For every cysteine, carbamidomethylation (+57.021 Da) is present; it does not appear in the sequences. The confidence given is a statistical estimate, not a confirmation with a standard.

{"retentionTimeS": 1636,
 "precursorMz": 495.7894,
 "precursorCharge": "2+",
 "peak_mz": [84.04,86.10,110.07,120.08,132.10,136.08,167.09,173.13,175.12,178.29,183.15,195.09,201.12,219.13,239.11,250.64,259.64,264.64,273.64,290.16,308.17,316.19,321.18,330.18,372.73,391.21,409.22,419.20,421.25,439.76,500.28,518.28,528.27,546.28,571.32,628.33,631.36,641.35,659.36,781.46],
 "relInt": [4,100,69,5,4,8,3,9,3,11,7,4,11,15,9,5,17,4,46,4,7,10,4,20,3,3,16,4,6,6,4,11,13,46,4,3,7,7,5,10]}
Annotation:
y_1	132.10
y_2	219.13
b_2	239.11
b_4	409.22
b_5	546.28
b_5++	273.64
b_6	659.36
b_6++	330.18
y_2-H2O	201.12
b_4-H2O	391.21
b_5-H2O	528.27
b_5-H2O++	264.64
b_6-H2O	641.35
a_5	518.28
a_6	631.36
internal-GH-CO	167.09
internal-GH	195.09
internal-LGH	308.17
immonium L/I	86.10
immonium H	110.07
Proposed peptides:
#1 HTLGHLLSL [high, 99%]
Modified residues: none
Error: -1.6 ppm
Explained intensity: 76%
Backbone bonds with an ion: 6 of 8
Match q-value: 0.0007
Observed mass: 989.564 Da
Order taken from the database: H1-T2, L3-G4

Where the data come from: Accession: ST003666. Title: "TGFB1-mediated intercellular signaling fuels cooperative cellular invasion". Sample organism: Homo sapiens. Recorded for this sample: material: conditioned medium; strain: leader subpopulation. The digestion used trypsin. Fragmentation was carried out by HCD, with Thermo Orbitrap Fusion Lumos Tribrid as the instrument.